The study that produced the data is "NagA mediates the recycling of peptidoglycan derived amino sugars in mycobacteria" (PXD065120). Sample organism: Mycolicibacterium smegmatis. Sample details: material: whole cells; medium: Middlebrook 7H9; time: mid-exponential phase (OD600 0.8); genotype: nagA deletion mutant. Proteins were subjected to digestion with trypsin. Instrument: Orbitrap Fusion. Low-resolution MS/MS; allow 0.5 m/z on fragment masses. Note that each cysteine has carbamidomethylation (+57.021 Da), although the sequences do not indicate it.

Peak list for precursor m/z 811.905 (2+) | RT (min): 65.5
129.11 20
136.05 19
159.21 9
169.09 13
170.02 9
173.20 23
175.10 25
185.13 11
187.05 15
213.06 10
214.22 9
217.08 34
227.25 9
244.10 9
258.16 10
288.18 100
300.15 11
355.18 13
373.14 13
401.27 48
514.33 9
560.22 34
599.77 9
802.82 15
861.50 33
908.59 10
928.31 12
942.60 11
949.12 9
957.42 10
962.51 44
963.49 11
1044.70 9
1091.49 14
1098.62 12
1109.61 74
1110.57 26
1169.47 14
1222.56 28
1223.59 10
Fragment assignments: 175.10 [y1], 560.22 [y6], 861.50 [y9], 962.51 [y10], 1109.61 [y11], 1222.56 [y12], 217.08 [b2], 288.18 [b3], 401.27 [b4], 514.33 [b5], 1091.49 [y11-H2O], 802.82 [parent-H2O^2], 963.49 [y10 isotope], 1110.57 [y11 isotope], 1223.59 [y12 isotope]
Match: TDALIFTGEDGGTAVR
P(correct): 0.99
Elemental formula: C69H111N19O26
Bond coverage: 8 of 15
Measured neutral mass: 1621.795 Da